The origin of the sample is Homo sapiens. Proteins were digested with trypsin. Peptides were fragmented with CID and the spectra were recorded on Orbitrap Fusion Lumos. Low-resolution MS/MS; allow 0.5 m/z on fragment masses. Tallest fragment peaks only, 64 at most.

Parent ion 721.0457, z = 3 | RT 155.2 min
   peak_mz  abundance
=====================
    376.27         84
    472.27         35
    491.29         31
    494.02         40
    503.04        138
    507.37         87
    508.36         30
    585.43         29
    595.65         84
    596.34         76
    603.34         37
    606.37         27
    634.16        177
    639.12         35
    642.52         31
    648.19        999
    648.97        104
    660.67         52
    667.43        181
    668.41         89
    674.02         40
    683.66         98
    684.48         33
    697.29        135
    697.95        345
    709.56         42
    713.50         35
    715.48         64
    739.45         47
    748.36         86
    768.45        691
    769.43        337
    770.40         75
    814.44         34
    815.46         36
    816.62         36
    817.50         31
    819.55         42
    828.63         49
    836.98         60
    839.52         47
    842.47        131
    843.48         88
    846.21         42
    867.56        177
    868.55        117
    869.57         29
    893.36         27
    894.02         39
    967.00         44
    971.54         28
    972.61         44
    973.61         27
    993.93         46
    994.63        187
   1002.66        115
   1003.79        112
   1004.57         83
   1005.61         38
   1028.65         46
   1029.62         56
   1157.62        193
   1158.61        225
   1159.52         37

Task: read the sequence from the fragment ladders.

Given a precursor m/z of 721.0457 and a charge of 3+, the neutral mass equals 2160.115 Da.

From the C-terminus, the y series, with water plus one proton (19.018) as its origin:
y1 376.27: +357.25 = K(+229.16)
y2 507.37: +131.10 = M
y3 667.43: +160.06 = C(+57.02)
y4 768.45: +101.02 = T
y5 867.56: +99.11 = V
Final y -> MH+: 1293.56 = an unresolved gap

b ions, from the N-terminus, starting at a proton (1.007):
b2 472.27: +471.26 = a gap that could be E + L/I, or N + Q, after taking off the terminal +229.16
b3 585.43: +113.16 = L/I
b4 713.50: +128.07 = Q
b5 842.47: +128.97 = E
b6 1028.65: +186.18 = W
b7 1157.62: +128.97 = E

Joining the ladders at b 1157.62 and y 867.56: 136.95 = H

Together the steps give [471.26 Da]LQEWEHVTC(cam)MK(tmt), with each open stretch written as its mass. L = Leu or Ile.

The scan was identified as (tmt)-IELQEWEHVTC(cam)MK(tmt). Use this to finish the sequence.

The gap of 471.26 is (tmt)-IE, calculated 471.290.
Whole peptide: calculated 2160.111 Da, measured 2160.115.

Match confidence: secure
Ion assignments: 376.27 is y(1) | 472.27 is b(2) | 503.04 is y(6)++ | 507.37 is y(2) | 508.36 is y(2) isotope | 585.43 is b(3) | 648.19 is b(8)++ | 667.43 is y(3) | 668.41 is y(3) isotope | 697.29 is b(9)++ | 713.50 is b(4) | 748.36 is b(10)++ | 768.45 is y(4) | 769.43 is y(4) isotope | 842.47 is b(5) | 843.48 is b(5) isotope | 867.56 is y(5) | 868.55 is y(5) isotope | 1028.65 is b(6) | 1157.62 is b(7)